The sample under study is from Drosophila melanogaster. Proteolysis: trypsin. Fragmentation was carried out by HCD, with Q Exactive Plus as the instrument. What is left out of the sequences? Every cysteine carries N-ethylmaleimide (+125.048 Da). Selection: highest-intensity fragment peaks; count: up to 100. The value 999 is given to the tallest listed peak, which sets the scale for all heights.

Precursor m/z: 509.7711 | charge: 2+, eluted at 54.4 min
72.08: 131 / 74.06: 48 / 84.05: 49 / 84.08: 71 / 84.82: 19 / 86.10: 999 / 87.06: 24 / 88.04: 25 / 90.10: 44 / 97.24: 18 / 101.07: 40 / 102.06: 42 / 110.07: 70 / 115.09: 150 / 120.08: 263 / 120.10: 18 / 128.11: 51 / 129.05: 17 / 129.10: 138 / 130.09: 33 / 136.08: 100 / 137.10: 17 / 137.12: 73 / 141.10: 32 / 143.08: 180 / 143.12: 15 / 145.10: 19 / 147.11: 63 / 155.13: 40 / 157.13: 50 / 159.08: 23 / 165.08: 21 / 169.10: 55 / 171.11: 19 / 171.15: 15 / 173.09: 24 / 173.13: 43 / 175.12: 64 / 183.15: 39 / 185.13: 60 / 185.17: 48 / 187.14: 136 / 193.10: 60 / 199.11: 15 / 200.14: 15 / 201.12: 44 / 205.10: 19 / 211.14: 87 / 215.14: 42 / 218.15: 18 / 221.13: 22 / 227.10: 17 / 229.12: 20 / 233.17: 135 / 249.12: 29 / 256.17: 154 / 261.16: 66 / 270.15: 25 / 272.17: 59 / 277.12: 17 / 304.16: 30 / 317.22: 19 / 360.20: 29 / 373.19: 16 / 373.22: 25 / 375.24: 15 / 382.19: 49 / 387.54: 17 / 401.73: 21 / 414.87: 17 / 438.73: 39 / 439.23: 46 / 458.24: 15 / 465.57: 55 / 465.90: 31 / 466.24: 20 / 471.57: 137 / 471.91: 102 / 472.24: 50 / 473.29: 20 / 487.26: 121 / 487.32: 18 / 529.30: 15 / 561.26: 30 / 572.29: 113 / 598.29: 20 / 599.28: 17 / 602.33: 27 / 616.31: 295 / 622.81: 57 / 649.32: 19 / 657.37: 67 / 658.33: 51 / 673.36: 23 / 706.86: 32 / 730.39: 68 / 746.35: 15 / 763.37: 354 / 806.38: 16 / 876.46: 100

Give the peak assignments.
- 175.12: y1 +R
- 272.17: y2 +P
- 373.22: y3 +T
- 487.26: y4 +N
- 616.31: y5 +E
- 763.37: y6 +F
- 382.19: y6^2
- 876.46: y7 +L
- 438.73: y7^2
- 143.08: b2 +AA
- 256.17: b3 +L
- 598.29: y5-H2O
- 599.28: y5-NH3
- 746.35: y6-NH3
- 373.19: y6-H2O^2
- 115.09: a2
- 157.13: internal-AL-CO
- 171.11: internal-TP-CO
- 185.13: internal-AL
- 199.11: internal-TP
- 233.17: internal-LF-CO
- 249.12: internal-FE-CO
- 261.16: internal-LF
- 277.12: internal-FE
- 74.06: immonium T
- 84.05: immonium E-H2O
- 86.10: immonium L/I
- 87.06: immonium N
- 102.06: immonium E
- 120.08: immonium F

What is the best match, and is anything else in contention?
1) AALFENTPR (confidence 99%)